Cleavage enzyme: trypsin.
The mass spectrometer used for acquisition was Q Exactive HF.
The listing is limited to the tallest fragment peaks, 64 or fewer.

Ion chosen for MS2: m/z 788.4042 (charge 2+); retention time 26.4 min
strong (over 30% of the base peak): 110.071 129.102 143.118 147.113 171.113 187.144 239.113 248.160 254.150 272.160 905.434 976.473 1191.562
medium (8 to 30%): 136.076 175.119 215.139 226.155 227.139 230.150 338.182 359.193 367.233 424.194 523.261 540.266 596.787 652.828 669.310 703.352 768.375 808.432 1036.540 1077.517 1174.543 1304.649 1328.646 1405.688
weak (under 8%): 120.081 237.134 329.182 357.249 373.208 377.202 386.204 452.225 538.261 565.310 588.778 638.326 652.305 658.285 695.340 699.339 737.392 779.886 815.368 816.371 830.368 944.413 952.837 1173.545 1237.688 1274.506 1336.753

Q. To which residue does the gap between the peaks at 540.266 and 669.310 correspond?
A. Difference 129.044, in line with glutamate (E) (residue mass 129.043).

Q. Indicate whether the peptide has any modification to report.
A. None.

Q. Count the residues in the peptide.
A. Number of residues: 14.

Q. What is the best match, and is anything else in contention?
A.
#1 GITINTAHVEYETK (near certain)

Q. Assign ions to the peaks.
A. H immonium at 110.07; y1-H2O+ at 129.10; Y immonium at 136.08; a2+ at 143.12; y1+ at 147.11; b2+ at 171.11; internal IT-CO at 187.14; internal IT at 215.14; y2-H2O+ at 230.15; internal HV at 237.13; y2+ at 248.16; b3-H2O+ at 254.15; b3+ at 272.16; internal TIN at 329.18; y3-H2O+ at 359.19; b4-H2O+ at 367.23; y3+ at 377.20; internal NTAH at 424.19; y4+ at 540.27; y11++ at 652.83; y5+ at 669.31; y12++ at 703.35; y6+ at 768.38; precursor-NH3++ at 779.89; b8+ at 808.43; y7+ at 905.43; y8+ at 976.47; b10+ at 1036.54; y9+ at 1077.52; y10-H2O+ at 1173.55; y10-NH3+ at 1174.54; y10+ at 1191.56; y11+ at 1304.65; b12+ at 1328.65; y12+ at 1405.69

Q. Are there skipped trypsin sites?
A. Count: 0.

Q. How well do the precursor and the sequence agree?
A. The calculated m/z comes out at 788.4043, for an error of -0.1 ppm.

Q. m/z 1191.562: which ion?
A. It is y10+ at m/z 1191.562: the last 10 residues (NTAHVEYETK), charge 1+.